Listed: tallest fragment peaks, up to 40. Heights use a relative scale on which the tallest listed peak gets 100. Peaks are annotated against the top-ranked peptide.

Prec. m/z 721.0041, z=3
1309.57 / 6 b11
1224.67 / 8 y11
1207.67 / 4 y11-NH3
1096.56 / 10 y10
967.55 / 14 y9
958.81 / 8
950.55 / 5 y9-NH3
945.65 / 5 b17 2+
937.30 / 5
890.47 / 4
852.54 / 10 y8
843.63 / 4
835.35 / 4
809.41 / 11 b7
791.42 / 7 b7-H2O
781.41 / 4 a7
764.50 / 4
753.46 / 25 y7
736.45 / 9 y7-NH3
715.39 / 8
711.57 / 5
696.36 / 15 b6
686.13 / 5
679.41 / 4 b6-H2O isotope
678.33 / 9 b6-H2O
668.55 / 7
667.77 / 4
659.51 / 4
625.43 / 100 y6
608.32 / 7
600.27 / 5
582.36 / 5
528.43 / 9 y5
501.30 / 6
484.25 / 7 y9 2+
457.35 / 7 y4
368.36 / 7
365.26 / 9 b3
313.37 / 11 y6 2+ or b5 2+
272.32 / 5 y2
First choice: NSYMEAIQQEDVQPAGQPR
Certainty: 99%
Other contenders: n/a
Mods: none | Molecular formula: C90H141N27O33S | Calculated monoisotopic mass: 2159.9906 Da | Intensity explained: 76% | Bond coverage: 12 of 18 | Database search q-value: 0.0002 | Observed mass: 2159.990 Da | Residues whose order the peaks leave open: N1-Y3, M4-A6, G16-Q17, P18-R19

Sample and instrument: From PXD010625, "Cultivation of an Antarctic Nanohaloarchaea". Digested with trypsin. MS used: Orbitrap Fusion Lumos. Fragments were measured at unit resolution, so match them within 0.5 m/z.